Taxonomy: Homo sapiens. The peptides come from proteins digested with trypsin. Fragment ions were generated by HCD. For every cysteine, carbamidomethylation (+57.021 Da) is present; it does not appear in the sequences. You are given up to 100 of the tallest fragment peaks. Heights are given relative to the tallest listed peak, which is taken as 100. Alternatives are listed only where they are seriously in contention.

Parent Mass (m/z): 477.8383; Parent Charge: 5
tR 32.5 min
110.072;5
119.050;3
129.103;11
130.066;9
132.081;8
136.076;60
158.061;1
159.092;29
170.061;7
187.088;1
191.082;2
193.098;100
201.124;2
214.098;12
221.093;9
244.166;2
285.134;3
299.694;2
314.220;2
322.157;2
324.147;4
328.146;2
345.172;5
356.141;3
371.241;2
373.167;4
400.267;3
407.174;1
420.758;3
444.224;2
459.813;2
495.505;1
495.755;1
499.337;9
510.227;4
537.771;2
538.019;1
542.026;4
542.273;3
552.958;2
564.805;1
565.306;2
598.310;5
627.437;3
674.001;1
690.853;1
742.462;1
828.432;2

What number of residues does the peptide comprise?
Residue count: 18.

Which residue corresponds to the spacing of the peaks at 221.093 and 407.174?
Between the peaks lies a gap of 186.081, matching tryptophan (W), for which the residue mass is 186.079.

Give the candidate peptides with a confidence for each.
GYWWHFKDHEEQDKVRPK (prob. 99%)

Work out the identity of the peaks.
y2 244.17; y3 400.27; y4 499.34; y5 627.44; y5²⁺ 314.22; y6 742.46; y9²⁺ 564.81; y11²⁺ 690.85; y13²⁺ 828.43; y14³⁺ 598.31; b2 221.09; b3 407.17; y1-H2O 129.10; a2 193.10; int. HF 285.13; int. WH 324.15; int. WW-CO 345.17; int. WW 373.17; int. WWH 510.23; imm H 110.07; imm Y 136.08; imm W 159.09

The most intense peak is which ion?
m/z 193.098 is a2: the first 2 residues (GY), charge 1+, minus CO.